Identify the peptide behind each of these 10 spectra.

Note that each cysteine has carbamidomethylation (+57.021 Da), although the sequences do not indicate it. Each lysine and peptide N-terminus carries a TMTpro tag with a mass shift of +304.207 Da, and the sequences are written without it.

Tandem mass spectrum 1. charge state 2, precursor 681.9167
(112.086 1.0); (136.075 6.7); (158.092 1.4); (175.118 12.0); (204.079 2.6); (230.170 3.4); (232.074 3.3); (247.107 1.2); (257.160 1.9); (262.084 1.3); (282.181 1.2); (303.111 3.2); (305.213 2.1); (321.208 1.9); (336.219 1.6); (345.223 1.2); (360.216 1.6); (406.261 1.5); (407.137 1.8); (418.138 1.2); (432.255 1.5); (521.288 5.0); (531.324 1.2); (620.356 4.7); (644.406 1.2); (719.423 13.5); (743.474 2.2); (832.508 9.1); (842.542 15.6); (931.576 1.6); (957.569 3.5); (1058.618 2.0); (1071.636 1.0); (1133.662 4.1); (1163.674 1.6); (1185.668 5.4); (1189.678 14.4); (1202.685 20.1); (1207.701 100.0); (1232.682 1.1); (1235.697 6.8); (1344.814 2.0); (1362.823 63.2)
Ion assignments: precursor (1362.823), y8 (842.542), b4 (719.423), y1 (175.118), b5 (832.508), b2 (521.288), b3 (620.356), y9 (957.569), y7 (743.474), whole tag (305.213), y2-NH3 (257.160), b6 (931.576), b1 (406.261), y4 (432.255), y1-NH3 (158.092), y3 (345.223), y5 (531.324), y6 (644.406), imm. R-NH3 (112.086), b8-H2O (1071.636)
ID: TDVVIVSAVR
Estimated confidence: very high

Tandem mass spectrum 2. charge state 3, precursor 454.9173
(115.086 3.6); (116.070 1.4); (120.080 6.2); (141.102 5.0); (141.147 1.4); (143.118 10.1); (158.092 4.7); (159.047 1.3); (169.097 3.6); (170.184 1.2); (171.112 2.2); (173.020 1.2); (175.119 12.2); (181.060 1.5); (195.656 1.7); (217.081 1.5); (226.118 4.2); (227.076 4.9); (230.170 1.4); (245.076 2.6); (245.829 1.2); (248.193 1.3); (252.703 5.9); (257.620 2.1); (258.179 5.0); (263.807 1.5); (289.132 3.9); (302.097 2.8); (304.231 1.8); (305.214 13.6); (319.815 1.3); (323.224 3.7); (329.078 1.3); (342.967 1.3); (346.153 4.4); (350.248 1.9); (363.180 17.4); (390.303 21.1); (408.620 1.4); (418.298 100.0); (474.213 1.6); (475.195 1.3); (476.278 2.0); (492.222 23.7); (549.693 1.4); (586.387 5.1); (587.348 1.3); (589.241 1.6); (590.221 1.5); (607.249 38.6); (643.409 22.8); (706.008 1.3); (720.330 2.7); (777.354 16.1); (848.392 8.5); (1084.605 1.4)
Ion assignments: b1 (418.298), y5 (607.249), y4 (492.222), b4 (643.409), a1 (390.303), y3 (363.180), y7 (777.354), whole tag (305.214), y1 (175.119), internal-GI-CO (143.118), y8 (848.392), b3 (586.387), internal-PA-CO (141.102), y1-NH3 (158.092), y3-NH3 (346.153), internal-PAG (226.118), y2-NH3 (289.132), internal-PA (169.097), internal-DEG (302.097), y6 (720.330), internal-DE (245.076), internal-GI (171.112), y4-H2O (474.213), y5-H2O (589.241), internal-DE-CO (217.081), y5-NH3 (590.221), y4-NH3 (475.195)
ID: IPAGIDEGMR
Estimated confidence: very high

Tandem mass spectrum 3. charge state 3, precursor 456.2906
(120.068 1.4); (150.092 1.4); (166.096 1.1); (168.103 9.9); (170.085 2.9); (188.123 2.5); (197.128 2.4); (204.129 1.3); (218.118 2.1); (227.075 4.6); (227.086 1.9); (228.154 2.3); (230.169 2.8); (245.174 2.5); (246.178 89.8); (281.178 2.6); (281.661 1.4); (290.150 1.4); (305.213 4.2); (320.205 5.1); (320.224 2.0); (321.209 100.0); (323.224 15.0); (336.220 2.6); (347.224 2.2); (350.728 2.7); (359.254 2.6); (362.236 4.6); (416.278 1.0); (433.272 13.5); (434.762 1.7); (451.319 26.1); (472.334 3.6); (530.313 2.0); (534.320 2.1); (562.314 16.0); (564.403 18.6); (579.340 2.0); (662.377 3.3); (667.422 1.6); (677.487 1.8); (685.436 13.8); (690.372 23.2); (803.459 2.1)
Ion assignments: y1 (451.319), b4 (690.372), y2 (564.403), b3 (562.314), b2 (433.272), b1 (362.236), whole tag (305.213), a4 (662.377), b5 (803.459), a3 (534.320), y3 (677.487)
ID: GAEQILK
Estimated confidence: very high

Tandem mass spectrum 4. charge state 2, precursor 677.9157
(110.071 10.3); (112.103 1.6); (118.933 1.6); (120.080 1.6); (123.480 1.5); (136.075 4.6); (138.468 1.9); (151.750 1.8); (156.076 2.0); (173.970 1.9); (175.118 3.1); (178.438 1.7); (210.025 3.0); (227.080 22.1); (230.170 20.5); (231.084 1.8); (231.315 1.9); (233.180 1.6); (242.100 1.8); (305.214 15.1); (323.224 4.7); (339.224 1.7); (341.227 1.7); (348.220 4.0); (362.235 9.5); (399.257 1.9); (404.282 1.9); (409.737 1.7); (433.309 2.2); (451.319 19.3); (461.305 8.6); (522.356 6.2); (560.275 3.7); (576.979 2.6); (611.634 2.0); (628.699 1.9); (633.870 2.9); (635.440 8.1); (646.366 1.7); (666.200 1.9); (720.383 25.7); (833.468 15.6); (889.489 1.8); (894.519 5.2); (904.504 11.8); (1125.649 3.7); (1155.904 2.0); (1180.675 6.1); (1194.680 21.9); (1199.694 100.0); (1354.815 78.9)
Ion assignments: precursor (1354.815), b5 (720.383), y1 (451.319), b6 (833.468), whole tag (305.214), b7 (904.504), b1 (362.235), b2 (461.305), y3 (635.440), y2 (522.356), y6 (894.519), a2 (433.309)
ID: GVSGDLAK
Estimated confidence: high

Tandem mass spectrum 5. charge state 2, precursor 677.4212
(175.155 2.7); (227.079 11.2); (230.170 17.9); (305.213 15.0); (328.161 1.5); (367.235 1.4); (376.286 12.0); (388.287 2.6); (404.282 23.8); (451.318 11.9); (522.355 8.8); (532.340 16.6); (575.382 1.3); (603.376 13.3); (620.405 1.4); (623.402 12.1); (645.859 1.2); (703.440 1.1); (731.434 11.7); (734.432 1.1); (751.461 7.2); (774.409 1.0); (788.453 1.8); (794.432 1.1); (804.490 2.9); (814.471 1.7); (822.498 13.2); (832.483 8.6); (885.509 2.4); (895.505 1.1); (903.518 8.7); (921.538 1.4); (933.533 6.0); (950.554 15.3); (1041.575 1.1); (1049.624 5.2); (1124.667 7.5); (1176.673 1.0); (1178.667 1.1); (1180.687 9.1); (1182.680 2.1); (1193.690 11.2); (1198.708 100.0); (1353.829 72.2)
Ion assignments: precursor (1353.829), b1 (404.282), b2 (532.340), y6 (950.554), whole tag (305.213), b3 (603.376), y5 (822.498), y3 (623.402), a1 (376.286), y1 (451.318), b4 (731.434), y2 (522.355), b6 (903.518), b5 (832.483), y4 (751.461), y6-NH3 (933.533), y5-H2O (804.490), b6-H2O (885.509), b5-H2O (814.471), internal-QAQ (328.161), a3 (575.382), y4-NH3 (734.432), a4 (703.440)
ID: VQAQTAK
Estimated confidence: very high

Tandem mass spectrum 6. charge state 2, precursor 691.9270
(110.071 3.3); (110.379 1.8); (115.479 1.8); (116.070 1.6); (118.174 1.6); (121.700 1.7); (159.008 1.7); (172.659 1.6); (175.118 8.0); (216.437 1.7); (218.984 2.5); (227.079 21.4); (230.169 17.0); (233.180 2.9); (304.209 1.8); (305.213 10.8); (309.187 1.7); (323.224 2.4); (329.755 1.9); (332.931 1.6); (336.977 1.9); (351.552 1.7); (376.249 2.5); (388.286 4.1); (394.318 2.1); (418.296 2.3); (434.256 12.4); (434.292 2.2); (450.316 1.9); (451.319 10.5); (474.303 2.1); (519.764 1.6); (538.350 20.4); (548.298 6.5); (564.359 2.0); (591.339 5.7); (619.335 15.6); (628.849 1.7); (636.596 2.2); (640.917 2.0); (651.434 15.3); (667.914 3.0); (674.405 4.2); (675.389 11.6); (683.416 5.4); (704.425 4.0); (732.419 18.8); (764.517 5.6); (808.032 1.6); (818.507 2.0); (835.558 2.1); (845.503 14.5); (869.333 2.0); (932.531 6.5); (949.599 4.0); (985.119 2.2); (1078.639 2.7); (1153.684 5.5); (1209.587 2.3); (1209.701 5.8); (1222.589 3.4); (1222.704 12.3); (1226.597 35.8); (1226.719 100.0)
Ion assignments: y2 (538.350), b4 (732.419), b3 (619.335), y3 (651.434), b5 (845.503), b1 (434.256), whole tag (305.213), y1 (451.319), b6 (932.531), b2 (548.298), a3 (591.339), y4 (764.517), precursor-NH3++ (683.416), a4 (704.425), y6 (949.599), y1-NH3 (434.292), y5 (835.558)
ID: ENALLSK
Estimated confidence: very high

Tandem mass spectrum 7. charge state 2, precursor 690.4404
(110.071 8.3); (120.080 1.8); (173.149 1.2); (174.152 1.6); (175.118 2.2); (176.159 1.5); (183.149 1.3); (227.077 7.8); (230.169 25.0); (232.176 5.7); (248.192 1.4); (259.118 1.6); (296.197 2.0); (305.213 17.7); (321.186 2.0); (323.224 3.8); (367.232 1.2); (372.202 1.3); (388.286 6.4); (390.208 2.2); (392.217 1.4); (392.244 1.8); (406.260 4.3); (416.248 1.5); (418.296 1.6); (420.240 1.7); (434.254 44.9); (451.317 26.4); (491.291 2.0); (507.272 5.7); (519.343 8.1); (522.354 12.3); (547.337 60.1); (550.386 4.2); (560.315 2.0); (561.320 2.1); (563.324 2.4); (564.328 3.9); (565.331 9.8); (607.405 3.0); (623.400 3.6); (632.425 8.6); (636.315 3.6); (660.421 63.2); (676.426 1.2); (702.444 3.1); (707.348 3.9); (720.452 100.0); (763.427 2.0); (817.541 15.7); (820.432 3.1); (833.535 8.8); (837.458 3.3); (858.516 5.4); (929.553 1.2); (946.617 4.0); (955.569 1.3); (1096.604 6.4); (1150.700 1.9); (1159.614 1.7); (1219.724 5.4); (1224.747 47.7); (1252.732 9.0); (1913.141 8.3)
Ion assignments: y4 (720.452), b3 (660.421), b2 (547.337), b1 (434.254), y1 (451.317), whole tag (305.213), y2 (522.354), y5 (833.535), a3 (632.425), a2 (519.343), b5 (858.516), a1 (406.260), y6 (946.617), y3 (623.400), y4-H2O (702.444), b6 (929.553)
ID: ELIPTAK
Estimated confidence: very high

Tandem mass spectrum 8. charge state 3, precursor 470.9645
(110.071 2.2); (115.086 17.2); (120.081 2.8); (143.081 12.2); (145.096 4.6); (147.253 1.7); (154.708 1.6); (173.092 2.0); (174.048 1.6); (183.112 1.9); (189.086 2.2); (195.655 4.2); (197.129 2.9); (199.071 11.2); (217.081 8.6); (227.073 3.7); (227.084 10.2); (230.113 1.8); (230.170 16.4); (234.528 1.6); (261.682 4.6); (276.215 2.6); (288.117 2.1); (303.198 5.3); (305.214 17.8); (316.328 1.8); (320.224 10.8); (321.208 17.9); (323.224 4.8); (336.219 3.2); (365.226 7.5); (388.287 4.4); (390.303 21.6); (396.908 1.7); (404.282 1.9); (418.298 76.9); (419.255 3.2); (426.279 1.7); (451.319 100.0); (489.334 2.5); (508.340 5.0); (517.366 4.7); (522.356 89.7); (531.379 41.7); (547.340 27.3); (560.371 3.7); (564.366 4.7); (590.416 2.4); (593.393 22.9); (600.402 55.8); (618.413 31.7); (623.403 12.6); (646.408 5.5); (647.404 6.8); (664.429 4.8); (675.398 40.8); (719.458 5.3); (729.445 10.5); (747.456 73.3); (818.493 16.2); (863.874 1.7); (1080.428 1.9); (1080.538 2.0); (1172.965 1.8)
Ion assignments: y1 (451.319), y2 (522.356), b1 (418.298), b4 (747.456), b3-H2O (600.402), b2 (531.379), b3 (618.413), y3 (593.393), a1 (390.303), whole tag (305.214), internal-AA-CO (115.086), b5 (818.493), internal-AA (143.081), internal-SE-H2O (199.071), b4-H2O (729.445), internal-SE (217.081), y4-NH3 (647.404), a4 (719.458), y4 (664.429), y2++ (261.682), a3 (590.416), internal-SE-CO (189.086), internal-SEA (288.117)
ID: IISEAAAK
Estimated confidence: very high

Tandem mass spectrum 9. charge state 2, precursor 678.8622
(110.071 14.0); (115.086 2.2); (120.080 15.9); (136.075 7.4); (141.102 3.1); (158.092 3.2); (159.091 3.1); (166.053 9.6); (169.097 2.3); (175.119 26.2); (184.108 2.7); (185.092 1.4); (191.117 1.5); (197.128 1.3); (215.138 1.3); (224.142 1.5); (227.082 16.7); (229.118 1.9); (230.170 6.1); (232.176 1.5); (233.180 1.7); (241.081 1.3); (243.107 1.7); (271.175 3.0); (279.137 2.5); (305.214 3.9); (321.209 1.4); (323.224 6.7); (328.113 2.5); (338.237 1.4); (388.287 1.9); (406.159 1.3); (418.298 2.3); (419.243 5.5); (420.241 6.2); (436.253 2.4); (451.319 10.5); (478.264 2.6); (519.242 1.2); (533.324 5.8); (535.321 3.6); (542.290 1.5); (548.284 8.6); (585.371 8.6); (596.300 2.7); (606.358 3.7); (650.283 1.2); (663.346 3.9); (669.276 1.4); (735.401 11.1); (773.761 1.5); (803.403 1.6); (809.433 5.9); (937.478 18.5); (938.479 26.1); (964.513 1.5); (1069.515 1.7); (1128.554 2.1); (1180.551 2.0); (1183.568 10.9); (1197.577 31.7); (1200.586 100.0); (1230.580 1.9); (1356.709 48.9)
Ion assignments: precursor (1356.709), y1 (175.119), b5 (938.479), y7 (937.478), imm. F (120.080), y4 (548.284), b1 (420.241), b4 (809.433), b2 (533.324), y3 (419.243), whole tag (305.214), y1-NH3 (158.092), y2-NH3 (271.175), b6 (1069.515), internal-FEE (406.159), internal-LFEE (519.242)
ID: DLFEEMIR
Estimated confidence: very high

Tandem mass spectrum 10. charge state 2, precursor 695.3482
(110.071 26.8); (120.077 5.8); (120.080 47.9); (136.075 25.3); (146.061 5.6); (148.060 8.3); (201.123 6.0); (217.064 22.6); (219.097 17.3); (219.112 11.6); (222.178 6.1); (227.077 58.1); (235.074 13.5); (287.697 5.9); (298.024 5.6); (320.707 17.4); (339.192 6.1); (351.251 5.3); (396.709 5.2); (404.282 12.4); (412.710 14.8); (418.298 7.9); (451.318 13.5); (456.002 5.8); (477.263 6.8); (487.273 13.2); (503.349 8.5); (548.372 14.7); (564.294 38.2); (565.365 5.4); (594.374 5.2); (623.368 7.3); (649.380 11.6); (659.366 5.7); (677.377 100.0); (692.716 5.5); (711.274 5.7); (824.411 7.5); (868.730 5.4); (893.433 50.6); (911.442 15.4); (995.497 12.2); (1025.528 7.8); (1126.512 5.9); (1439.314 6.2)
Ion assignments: b4 (677.377), b6-H2O (893.433), imm. F (120.080), b3 (564.294), internal-M[Oxidation]S-H2O (217.064), y2 (219.097), b6 (911.442), internal-M[Oxidation]S (235.074), internal-FA (219.112), a4 (649.380), y1 (148.060), b5 (824.411), b2 (477.263), internal-SI (201.123), b4-H2O (659.366)
ID: GDSIM[Oxidation]SLFAE
Estimated confidence: very high

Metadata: Protein digestion was performed with trypsin. The experiment used Orbitrap Exploris 480 as its mass spectrometer. Fragment m/z values are singly charged equivalents where a charge could be assigned, and as recorded otherwise.